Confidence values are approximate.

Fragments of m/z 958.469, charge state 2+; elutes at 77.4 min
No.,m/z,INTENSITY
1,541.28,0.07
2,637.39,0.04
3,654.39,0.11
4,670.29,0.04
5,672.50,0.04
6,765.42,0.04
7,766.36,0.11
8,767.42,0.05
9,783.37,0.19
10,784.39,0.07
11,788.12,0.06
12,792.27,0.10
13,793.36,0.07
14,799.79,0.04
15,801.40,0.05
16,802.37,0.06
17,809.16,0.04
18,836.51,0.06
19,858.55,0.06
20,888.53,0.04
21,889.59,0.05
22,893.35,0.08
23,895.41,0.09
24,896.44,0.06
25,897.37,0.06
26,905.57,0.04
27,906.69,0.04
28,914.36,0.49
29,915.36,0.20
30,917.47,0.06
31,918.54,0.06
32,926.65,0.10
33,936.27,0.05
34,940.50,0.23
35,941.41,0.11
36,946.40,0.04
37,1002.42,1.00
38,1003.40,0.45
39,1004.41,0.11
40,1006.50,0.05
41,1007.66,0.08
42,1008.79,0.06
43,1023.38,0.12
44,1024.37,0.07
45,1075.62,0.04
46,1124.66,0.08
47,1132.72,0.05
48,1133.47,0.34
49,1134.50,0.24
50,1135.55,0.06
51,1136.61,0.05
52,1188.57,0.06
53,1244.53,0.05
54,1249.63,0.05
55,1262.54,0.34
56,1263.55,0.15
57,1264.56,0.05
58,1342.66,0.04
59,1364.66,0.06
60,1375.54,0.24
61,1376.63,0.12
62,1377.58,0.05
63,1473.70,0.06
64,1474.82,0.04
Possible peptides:
1. GLEQIIEMPLSDDEQAK (90%)
Calculated monoisotopic mass: 1914.9245 Da | Matched intensity: 64% | Measured neutral mass: 1914.923 Da
Peaks accounted for:
- y9, 1002.42
- b8, 914.36
- y9 M+1, 1003.40
- y10, 1133.47
- y11, 1262.54
- y10 M+1, 1134.50
- y12, 1375.54
- b8 M+1, 915.36
- b7, 783.37
- y11 M+1, 1263.55
- y12 M+1, 1376.63
- b6, 654.39
- b7-NH3, 766.36
- y7, 792.27
- b10, 1124.66
- b5, 541.28
- b7 M+1, 784.39
- y7 M+1, 793.36
- b8-NH3, 897.37
- y11-H2O, 1244.53
- b7-NH3 M+1, 767.42
- b7-H2O, 765.42
- b6-NH3, 637.39

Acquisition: Protease: trypsin. Tandem mass spectra were obtained on LTQ Orbitrap Velos by means of CID fragmentation. Fragment tolerance: 0.5 m/z.